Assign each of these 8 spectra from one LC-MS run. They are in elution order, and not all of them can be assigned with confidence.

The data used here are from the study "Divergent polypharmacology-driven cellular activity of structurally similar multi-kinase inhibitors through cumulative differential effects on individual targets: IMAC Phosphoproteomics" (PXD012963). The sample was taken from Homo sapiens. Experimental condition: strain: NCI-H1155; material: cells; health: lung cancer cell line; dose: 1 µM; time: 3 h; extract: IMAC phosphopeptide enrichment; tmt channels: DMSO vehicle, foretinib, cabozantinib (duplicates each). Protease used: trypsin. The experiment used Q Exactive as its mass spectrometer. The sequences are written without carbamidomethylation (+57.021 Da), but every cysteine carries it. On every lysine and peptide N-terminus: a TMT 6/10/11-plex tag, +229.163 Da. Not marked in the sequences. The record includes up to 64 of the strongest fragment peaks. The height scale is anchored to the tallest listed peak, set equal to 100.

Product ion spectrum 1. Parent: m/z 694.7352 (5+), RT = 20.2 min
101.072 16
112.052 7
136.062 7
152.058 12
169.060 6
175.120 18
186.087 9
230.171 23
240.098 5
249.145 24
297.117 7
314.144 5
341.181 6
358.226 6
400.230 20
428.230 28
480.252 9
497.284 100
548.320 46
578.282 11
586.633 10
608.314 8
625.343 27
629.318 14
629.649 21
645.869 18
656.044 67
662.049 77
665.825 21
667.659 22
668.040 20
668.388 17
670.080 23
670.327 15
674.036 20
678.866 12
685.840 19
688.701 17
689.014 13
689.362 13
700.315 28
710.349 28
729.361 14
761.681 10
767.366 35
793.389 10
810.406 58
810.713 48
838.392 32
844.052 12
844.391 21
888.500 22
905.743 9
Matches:
- QPREDGNEEDKENQGDETQGQQPPQR at M+2	strong, 85%
- QPREDGNEEDKEN[+0.9840]QGDETQGQQPPQR at M+1	very weak, 5%
Bond coverage: 13 of 25 | Source protein: Y-box-binding protein 1 (YBX1, P67809)
Annotation for the first candidate: imm(Q) (101.072), y1 (175.120), intact tag (230.171), y4++ (249.145), internal QGQ (314.144), b1 (358.226), y3 (400.230), b5++ (428.230), y4-NH3 (480.252), y4 (497.284), b8++ (578.282), y5-NH3 (608.314), y5 (625.343), b12+++ (629.318), b12+++ isotope (629.649), b10++ (700.315), b16+++ (767.366), y7-NH3 (793.389), y7 (810.406), b18+++ (844.052), b18+++ isotope (844.391), b20+++ (905.743)

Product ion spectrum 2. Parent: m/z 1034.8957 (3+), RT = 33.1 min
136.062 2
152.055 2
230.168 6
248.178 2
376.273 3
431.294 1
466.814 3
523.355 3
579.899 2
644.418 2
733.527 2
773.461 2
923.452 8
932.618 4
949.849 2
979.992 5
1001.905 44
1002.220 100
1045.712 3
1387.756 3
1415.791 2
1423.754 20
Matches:
- SLKES[+79.9663]EQESEEEILAQKK at M+1	very weak, 35%
- SLKESEQES[+79.9663]EEEILAQKK at M+1	very weak, 30%
- S[+79.9663]LKESEQESEEEILAQKK at M+1	very weak, 20%
Source protein: HIRA-interacting protein 3 (HIRIP3, Q9BW71)
Annotation for the first candidate: intact tag (230.168), y1 (376.273), y3++ (431.294), y4++ (466.814), y5++ (523.355), y6++ (579.899), y7++ (644.418), y2 (733.527), y9++ (773.461), b12-H3PO4++ (923.452), y4 (932.618), b13-H3PO4++ (979.992), precursor-H3PO4+++ (1001.905), y5 (1045.712)

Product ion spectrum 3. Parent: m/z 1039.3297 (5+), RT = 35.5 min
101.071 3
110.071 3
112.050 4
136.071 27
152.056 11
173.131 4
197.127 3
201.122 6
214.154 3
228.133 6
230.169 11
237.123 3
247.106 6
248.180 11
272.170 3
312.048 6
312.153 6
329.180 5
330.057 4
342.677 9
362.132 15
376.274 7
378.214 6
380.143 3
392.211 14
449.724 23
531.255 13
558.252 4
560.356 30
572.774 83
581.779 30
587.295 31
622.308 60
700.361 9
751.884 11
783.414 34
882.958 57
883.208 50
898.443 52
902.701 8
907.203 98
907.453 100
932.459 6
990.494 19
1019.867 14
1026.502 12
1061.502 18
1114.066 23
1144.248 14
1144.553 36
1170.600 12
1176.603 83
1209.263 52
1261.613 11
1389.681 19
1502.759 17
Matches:
- NENPVDYTVQIPPSTTYAITPMKRPM[+15.9949]EEDGEEKS[+79.9663]PSK at M+1	weak, 40%
- NENPVDYTVQIPPSTTYAITPM[+15.9949]KRPMEEDGEEKS[+79.9663]PSK at M+1	weak, 40%
- none of these	very weak, 20%
Source protein: Interleukin enhancer-binding factor 3 (ILF3, Q12906)
Annotation for the first candidate: imm(Q) (101.071), intact tag (230.169), y3-NH3++ (272.170), internal PVD (312.153), internal TVQ (329.180), internal DYT-H2O (362.132), y1 (376.274), internal DYT (380.143), y3 (560.356), b3 (587.295), internal KS[+79.9663]P (622.308), y8++ (700.361), b5 (783.414), b6 (898.443), b7 (1061.502), b9 (1261.613), b10 (1389.681), b11 (1502.759)

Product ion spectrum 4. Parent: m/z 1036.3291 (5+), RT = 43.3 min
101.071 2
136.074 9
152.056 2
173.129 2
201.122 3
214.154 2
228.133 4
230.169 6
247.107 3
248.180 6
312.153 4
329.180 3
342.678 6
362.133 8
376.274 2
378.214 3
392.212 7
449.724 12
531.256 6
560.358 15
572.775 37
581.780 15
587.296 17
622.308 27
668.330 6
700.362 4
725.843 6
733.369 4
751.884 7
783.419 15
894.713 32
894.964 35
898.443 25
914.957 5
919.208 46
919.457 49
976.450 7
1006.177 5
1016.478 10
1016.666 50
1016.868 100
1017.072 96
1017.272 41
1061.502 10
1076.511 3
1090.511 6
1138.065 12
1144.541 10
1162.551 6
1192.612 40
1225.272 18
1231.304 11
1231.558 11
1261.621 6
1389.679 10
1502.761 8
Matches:
- NENPVDYTVQIPPSTTYAITPMKRPMEEDGEEKS[+79.9663]PSK at M+2	moderate, 75%
- none of these	very weak, 25%
Annotation: imm(Q) (101.071), imm(Y) (136.074), intact tag (230.169), y1 (376.274), y3 (560.358), b3 (587.296), y8++ (700.362), b5 (783.419), b6 (898.443), b7 (1061.502), b8-H2O (1144.541), b8 (1162.551), y26+++ (1225.272), b9 (1261.621), b10 (1389.679), b11 (1502.761)

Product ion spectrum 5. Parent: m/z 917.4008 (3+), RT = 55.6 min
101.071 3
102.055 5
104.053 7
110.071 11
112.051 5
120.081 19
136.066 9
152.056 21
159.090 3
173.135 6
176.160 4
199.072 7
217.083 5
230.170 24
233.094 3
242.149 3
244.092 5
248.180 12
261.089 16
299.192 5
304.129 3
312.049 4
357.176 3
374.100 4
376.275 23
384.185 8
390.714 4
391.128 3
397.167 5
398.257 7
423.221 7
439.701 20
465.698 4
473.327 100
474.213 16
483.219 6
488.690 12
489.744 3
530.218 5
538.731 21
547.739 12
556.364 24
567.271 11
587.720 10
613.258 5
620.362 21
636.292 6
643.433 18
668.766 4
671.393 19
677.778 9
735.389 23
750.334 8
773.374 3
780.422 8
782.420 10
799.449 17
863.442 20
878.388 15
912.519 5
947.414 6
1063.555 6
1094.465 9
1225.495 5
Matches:
- S[+79.9663]VAS[+79.9663]NQSEMEFSSLQDM[+15.9949]PK at M+1	very strong, 99%
Bond coverage: 8 of 18 | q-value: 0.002 | Source protein: Cell cycle and apoptosis regulator protein 2 (CCAR2, Q8N163)
Annotation: imm(Q) (101.071), imm(E) (102.055), imm(M) (104.053), imm(F) (120.081), internal SE-H2O (199.072), internal SE (217.083), intact tag (230.170), internal EM-CO (233.094), internal LQ (242.149), internal QD (244.092), internal EM (261.089), internal LQD (357.176), y1 (376.275), internal QDM[+15.9949] (391.128), b1 (397.167), b2-H3PO4 (398.257), y5-H2O++ (423.221), y2 (473.327), y3-CH4SO (556.364), b3 (567.271), y3 (620.362), b4-H3PO4 (636.292), y4-CH4SO (671.393), y4 (735.389), b5-H3PO4 (750.334), y5-CH4SO (799.449), y5 (863.442), b6-H3PO4 (878.388), y7 (1063.555), b8-H3PO4 (1094.465)

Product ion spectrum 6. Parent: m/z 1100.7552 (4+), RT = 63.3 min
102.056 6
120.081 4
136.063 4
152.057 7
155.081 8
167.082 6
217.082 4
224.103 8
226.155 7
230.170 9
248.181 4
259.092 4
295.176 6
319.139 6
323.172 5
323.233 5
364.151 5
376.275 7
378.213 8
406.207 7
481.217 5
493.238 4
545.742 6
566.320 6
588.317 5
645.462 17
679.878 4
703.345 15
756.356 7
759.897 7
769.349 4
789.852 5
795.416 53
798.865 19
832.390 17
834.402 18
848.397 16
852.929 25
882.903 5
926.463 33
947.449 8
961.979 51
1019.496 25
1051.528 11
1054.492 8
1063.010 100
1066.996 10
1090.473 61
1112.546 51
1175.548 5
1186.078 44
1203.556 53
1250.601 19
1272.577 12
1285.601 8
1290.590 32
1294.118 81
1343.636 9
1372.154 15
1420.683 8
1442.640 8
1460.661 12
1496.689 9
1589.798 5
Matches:
- TQEDEEEISTS[+79.9663]PGVSEFVSDAFDACNLNQEDLRK at M+2	strong, 95%
Bond coverage: 23 of 33 | Source protein: Synapse-associated protein 1 (SYAP1, Q96A49)
Annotation: imm(E) (102.056), imm(F) (120.081), internal PG (155.081), internal SE (217.082), intact tag (230.170), internal EE (259.092), y3++ (323.233), internal SEF (364.151), y1 (376.275), y7++ (566.320), b3 (588.317), y3 (645.462), y9++ (679.878), b4 (703.345), y10++ (759.897), y11++ (795.416), b5 (832.390), y12++ (852.929), y13++ (926.463), y14++ (961.979), y15++ (1019.496), y16-NH3++ (1054.492), y16++ (1063.010), b7 (1090.473), y17++ (1112.546), y18++ (1186.078), b8 (1203.556), y19++ (1250.601), b9-H2O (1272.577), y20-NH3++ (1285.601), b9 (1290.590), y20++ (1294.118), y22++ (1372.154), y23++ (1420.683), b11-H3PO4 (1460.661)

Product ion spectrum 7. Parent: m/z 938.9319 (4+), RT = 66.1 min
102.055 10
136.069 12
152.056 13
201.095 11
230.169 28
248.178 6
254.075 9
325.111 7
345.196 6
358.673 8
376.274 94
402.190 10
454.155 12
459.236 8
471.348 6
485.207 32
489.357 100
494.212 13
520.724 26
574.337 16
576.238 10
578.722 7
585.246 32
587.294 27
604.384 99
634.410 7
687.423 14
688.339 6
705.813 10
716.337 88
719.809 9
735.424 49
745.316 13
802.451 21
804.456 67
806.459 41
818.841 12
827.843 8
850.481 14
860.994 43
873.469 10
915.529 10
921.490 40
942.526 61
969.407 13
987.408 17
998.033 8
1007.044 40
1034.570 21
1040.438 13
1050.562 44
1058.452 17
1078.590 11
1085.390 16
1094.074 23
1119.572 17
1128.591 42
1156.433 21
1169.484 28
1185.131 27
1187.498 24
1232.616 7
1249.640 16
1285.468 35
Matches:
- DNQESS[+79.9663]DAELS[+79.9663]SSEYIKTDLDAMDIK at M+1	weak, 50%
- DNQESS[+79.9663]DAELSS[+79.9663]SEYIKTDLDAMDIK at M+1	very weak, 25%
- DNQES[+79.9663]SDAELS[+79.9663]SSEYIKTDLDAMDIK at M+1	very weak, 10%
- DNQESS[+79.9663]DAELSSS[+79.9663]EYIKTDLDAMDIK at M+1	very weak, 5%
Source protein: Chromosome alignment-maintaining phosphoprotein 1 (CHAMP1, Q96JM3)
Annotation for the first candidate: imm(E) (102.055), intact tag (230.169), b1 (345.196), y1 (376.274), b2 (459.236), y2-H2O (471.348), y2 (489.357), y11+++ (574.337), b3 (587.294), y3 (604.384), internal YIK (634.410), internal IKTD (687.423), a4 (688.339), b4 (716.337), y4 (735.424), y10++ (804.456), y5 (806.459), y11++ (860.994), y6 (921.490), y12++ (942.526), b7-H3PO4 (987.408), y13-H2O++ (998.033), y13++ (1007.044), y7 (1034.570), y14++ (1050.562), b8-H3PO4 (1058.452), b7 (1085.390), y15++ (1094.074), y16-H3PO4++ (1128.591), b8 (1156.433), y17-H3PO4++ (1185.131), b9-H3PO4 (1187.498), y18-H3PO4++ (1249.640), b9 (1285.468)

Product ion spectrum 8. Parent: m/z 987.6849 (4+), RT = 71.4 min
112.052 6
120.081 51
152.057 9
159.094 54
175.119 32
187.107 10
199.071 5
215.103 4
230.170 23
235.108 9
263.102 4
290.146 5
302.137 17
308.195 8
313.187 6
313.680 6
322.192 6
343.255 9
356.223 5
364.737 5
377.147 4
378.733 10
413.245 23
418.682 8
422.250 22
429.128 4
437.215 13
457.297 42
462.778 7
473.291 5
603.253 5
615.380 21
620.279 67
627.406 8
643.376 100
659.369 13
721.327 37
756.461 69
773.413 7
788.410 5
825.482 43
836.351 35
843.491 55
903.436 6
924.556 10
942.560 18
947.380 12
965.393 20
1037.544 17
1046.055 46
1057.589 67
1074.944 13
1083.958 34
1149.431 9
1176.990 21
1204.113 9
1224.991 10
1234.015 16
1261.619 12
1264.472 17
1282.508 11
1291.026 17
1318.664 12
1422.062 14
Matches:
- LNWLSVDFNNWKDWEDDSDEDM[+15.9949]S[+79.9663]NFDR at M+1	strong, 95%
Bond coverage: 11 of 26 | Source protein: Prostaglandin E synthase 3 (PTGES3, Q15185)
Annotation: imm(F) (120.081), imm(W) (159.094), y1 (175.119), internal SV (187.107), internal VD (215.103), intact tag (230.170), internal DF-CO (235.108), internal DF (263.102), y2 (290.146), internal SVD (302.137), b1 (343.255), internal DFN (377.147), y3 (437.215), b2 (457.297), internal KD (473.291), a3 (615.380), y5-H3PO4 (620.279), b3 (643.376), internal WKD (659.369), b4 (756.461), internal NWKD (773.413), internal KDWE (788.410), b5-H2O (825.482), b5 (843.491), b6-H2O (924.556), b6 (942.560), b13-NH3++ (1037.544), b13++ (1046.055), b7 (1057.589)